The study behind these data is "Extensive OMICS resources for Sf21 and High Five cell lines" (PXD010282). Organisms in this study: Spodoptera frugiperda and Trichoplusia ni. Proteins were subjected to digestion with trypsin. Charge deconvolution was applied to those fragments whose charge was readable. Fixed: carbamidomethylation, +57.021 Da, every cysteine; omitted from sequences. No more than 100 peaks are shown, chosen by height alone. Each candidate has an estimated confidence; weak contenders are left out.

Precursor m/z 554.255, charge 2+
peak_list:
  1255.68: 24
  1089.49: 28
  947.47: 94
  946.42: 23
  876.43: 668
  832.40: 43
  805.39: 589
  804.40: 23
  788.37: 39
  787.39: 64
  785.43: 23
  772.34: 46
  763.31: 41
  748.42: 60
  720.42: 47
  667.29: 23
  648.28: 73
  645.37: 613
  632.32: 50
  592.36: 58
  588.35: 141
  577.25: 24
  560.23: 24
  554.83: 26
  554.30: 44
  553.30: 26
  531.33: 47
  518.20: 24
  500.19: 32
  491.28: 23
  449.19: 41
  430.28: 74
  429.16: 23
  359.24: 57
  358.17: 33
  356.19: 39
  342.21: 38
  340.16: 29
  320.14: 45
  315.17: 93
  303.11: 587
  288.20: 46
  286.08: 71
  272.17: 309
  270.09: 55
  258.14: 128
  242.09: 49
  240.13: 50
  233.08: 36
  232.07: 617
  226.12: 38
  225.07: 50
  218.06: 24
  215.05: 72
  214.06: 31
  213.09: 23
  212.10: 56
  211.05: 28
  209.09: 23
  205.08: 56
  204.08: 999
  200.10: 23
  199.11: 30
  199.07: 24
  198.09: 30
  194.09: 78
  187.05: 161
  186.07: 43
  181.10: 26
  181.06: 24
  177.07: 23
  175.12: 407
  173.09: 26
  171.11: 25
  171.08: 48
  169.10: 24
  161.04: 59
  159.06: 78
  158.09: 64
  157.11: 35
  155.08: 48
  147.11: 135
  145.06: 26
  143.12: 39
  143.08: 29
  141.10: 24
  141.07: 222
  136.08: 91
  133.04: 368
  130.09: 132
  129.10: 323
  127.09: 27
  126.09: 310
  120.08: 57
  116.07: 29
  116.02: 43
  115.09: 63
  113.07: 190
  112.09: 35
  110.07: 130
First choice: CAACGGTAALR
Posterior probability: 0.99
Lower-ranked matches: -
Explained intensity: 57%
Bond coverage: 10 of 10
Order not fixed by the main ion series: none
Fragment annotation: [(175.12, "y1"), (288.20, "y2"), (359.24, "y3"), (430.28, "y4"), (531.33, "y5"), (588.35, "y6"), (645.37, "y7"), (805.39, "y8"), (876.43, "y9"), (947.47, "y10"), (232.07, "b2"), (303.11, "b3"), (157.11, "y1-H2O"), (158.09, "y1-NH3"), (342.21, "y3-NH3"), (787.39, "y8-H2O"), (788.37, "y8-NH3"), (214.06, "b2-H2O"), (133.04, "a1"), (204.08, "a2"), (115.09, "internal-AA-CO"), (143.08, "internal-AA"), (155.08, "internal-TA-H2O"), (173.09, "internal-TA"), (218.06, "internal-CG"), (112.09, "R-NH3 immonium"), (205.08, "a2 iso1"), (233.08, "b2 iso1")]